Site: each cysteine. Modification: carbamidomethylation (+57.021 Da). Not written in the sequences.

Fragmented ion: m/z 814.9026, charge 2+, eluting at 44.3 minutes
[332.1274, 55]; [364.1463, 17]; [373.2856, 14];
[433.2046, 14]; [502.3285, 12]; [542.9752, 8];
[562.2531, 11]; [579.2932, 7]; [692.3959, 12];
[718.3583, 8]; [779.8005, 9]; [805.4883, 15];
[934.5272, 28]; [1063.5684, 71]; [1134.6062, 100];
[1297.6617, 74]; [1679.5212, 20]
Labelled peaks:
y3: 373.2856
y4: 502.3285
y5: 692.3959
y6: 805.4883
y7: 934.5272
y8: 1063.5684
y9: 1134.6062
y10: 1297.6617
b3: 332.1274
int EELW[Trp->Kynurenin]: 562.2531
Possible sequences: {"MAEYAEELW[Trp->Kynurenin]ELLK": "90%"}
Theoretical neutral mass: 1627.7804 Da; Intensity explained: 82%; Bond coverage: 8 of 12; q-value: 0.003; Neutral mass: 1627.791 Da; Order not fixed by the main ion series: M1-E3, L11-K13

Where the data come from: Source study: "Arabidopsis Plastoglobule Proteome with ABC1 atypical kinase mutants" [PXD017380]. The sample was sourced from Arabidopsis thaliana. Recorded for this sample: strain: Col-0; time: 2.5 weeks growth; medium: soil, 16 hour photoperiod. The protease used was trypsin. Note that the instrument was Q Exactive.